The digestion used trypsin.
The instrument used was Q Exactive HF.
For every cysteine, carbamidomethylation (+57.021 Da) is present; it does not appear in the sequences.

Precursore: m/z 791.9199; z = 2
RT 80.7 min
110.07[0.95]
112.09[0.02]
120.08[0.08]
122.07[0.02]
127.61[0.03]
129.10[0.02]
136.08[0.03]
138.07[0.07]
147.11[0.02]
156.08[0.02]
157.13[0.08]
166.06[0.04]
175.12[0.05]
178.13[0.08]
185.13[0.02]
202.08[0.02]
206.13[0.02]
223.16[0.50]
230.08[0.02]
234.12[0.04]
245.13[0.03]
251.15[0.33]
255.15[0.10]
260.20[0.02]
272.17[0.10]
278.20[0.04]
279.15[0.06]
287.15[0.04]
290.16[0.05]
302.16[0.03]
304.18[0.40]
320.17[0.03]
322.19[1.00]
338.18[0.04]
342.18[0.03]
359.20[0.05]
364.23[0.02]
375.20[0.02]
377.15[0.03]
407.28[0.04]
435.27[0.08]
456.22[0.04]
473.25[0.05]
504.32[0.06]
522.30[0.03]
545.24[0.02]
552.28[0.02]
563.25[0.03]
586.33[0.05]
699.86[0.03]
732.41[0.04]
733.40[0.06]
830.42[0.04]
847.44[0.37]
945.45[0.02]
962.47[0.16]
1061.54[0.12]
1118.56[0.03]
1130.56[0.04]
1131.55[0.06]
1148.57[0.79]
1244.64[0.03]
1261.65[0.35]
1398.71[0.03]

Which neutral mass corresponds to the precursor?
That works out to 1581.825 Da: (m/z − 1.00728) × 2.

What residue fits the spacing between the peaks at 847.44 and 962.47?
gap=115.03; residue=aspartate (D); residue mass=115.03

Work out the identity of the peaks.
y1 (175.12), y2 (272.17), y3 (359.20), y4 (473.25), y5 (586.33), y6 (733.40), y7 (847.44), y8 (962.47), y9 (1061.54), y10 (1148.57), y11 (1261.65), y12 (1398.71), y12^2 (699.86), b2 (185.13), b3 (322.19), b4 (435.27), b5 (522.30), y2-NH3 (255.15), y3-NH3 (342.18), y4-NH3 (456.22), y7-NH3 (830.42), y8-NH3 (945.45), y10-H2O (1130.56), y10-NH3 (1131.55), y11-NH3 (1244.64), b3-H2O (304.18), a2 (157.13), a4 (407.28), int(NS) (202.08), int(IH-CO) (223.16), int(DN) (230.08), int(IH) (251.15), int(HIS-H2O) (320.17), int(HIS) (338.18), int(IHI) (364.23), int(NFL) (375.20), int(DNF) (377.15), imm(H) (110.07), imm(R-NH3) (112.09), imm(F) (120.08)

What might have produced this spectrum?
AIHISVDNFLNSPR, probability 99%